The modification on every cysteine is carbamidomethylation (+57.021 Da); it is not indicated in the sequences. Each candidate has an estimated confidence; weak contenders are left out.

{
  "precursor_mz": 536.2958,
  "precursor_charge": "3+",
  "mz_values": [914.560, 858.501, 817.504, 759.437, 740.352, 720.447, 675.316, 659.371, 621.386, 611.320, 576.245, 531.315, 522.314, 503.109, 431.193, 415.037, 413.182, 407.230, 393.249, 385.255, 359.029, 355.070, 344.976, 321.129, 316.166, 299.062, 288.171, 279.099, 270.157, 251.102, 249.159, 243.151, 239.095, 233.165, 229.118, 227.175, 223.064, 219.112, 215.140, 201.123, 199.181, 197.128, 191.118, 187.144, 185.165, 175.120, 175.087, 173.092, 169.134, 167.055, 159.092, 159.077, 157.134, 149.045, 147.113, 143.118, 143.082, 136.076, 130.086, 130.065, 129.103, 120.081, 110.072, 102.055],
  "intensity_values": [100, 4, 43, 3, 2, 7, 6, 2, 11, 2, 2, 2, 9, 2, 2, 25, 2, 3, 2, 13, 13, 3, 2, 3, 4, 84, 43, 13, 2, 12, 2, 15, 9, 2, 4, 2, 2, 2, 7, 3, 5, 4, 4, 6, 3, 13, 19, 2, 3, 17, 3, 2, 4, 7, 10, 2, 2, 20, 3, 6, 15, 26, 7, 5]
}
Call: W[Oxidation]LDYVPPVVHPLR
Probability correct: 0.75
Alternatives: n/a
Precursor neutral mass: 1605.866 Da
Ion assignments: 914.560: y8; 288.171: a2; 817.504: y7; 136.076: imm Y; 175.087: a1; 279.099: int. DY; 385.255: y3; 175.120: y1; 251.102: int. DY-CO; 621.386: y5; 522.314: y4; 110.072: imm H; 720.447: y6; 675.316: b5-H2O; 316.166: b2; 229.118: int. LD; 197.128: int. VP; 159.092: imm W; 169.134: int. VP-CO; 201.123: int. LD-CO; 576.245: b4-H2O; 393.249: int. VPPV; 431.193: b3; 413.182: b3-H2O

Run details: Source organism: Trypanosoma brucei. Sample conditions: material: cells; time: bloodstream form. Peptides were generated by digestion with trypsin. Instrument used: Q Exactive. The peak lists were processed by MaxQuant, which moves fragments of known charge to their 1+ m/z.